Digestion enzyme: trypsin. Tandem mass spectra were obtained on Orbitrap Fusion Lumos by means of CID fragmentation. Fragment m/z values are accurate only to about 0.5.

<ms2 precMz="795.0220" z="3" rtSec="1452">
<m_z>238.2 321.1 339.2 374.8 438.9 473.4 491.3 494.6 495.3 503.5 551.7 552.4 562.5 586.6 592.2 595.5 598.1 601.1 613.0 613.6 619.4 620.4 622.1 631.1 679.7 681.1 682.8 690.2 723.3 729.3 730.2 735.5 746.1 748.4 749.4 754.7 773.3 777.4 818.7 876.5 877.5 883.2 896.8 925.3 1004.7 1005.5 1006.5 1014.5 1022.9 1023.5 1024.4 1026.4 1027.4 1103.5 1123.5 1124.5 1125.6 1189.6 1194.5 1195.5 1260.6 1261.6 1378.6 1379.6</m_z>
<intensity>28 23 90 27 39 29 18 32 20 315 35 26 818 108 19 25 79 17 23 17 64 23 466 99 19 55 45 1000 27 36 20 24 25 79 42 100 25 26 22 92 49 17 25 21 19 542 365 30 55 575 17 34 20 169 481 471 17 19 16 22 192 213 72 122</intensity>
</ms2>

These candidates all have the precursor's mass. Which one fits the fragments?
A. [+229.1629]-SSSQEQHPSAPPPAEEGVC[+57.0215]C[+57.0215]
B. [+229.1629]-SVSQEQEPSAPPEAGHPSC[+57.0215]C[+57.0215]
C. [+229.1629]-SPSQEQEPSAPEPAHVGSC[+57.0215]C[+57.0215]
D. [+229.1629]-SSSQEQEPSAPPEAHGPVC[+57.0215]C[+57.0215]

[+229.1629]-SSSQEQEPSAPPEAHGPVC[+57.0215]C[+57.0215], option D.

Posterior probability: 0.99
Peaks accounted for:
321.1	y2-H2O
339.2	y2
473.4	b3-H2O
491.3	b3
503.5	b7(2+)
562.5	y10(2+)
619.4	b4
620.4	b4 isotope
622.1	b10-H2O(2+)
631.1	b10(2+)
690.2	y13(2+)
729.3	y6
730.2	y6 isotope
748.4	b5
749.4	b5 isotope
754.7	y14(2+)
876.5	b6
877.5	b6 isotope
1005.5	b7
1006.5	b7 isotope
1026.4	y9
1027.4	y9 isotope
1103.5	b19(2+)
1123.5	y10
1189.6	b9
1194.5	y11
1260.6	b10
1378.6	y13